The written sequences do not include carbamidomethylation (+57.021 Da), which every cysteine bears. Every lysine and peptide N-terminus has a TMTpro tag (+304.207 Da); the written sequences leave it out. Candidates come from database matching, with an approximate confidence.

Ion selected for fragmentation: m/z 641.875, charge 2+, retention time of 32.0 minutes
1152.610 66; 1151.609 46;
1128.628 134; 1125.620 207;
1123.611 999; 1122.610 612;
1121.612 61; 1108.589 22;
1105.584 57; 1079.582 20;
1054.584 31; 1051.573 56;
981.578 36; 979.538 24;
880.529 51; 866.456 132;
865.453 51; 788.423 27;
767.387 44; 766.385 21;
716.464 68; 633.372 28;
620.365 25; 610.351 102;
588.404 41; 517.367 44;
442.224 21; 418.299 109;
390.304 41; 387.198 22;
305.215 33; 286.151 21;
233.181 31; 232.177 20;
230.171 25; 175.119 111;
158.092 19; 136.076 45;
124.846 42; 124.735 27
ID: IVAQYTQR - 99%
Mods: only the fixed ones
Formula: C51[13C]7H96N14[15N]2O16
Monoisotopic mass: 1281.7366 Da
Intensity explained: 17%
Cleavages seen: 5 of 7
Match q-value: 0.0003
Source protein: Superkiller complex protein 3 (Skic3, F8VPK0)
Residues: 1201-1208
Protein's organism: Mus musculus
Peak assignments:
1152.610 66 ?; 1151.609 46 ?;
1128.628 134 ?; 1125.620 207 ?;
1123.611 999 ?; 1122.610 612 ?;
1121.612 61 ?; 1108.589 22 ?;
1105.584 57 ?; 1079.582 20 ?;
1054.584 31 ?; 1051.573 56 ?;
981.578 36 ?; 979.538 24 ?;
880.529 51 ?; 866.456 132 ?;
865.453 51 y7; 788.423 27 ?;
767.387 44 ?; 766.385 21 y6;
716.464 68 b4; 633.372 28 ?;
620.365 25 ?; 610.351 102 ?;
588.404 41 b3; 517.367 44 b2;
442.224 21 ?; 418.299 109 b1;
390.304 41 a1; 387.198 22 y3-17;
305.215 33 whole tag; 286.151 21 y2-17;
233.181 31 ?; 232.177 20 ?;
230.171 25 ?; 175.119 111 y1;
158.092 19 y1-17; 136.076 45 imm(Y);
124.846 42 ?; 124.735 27 ?

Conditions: Taxonomy: Mus musculus. Peptides were generated by digestion with trypsin. Fragmented by HCD.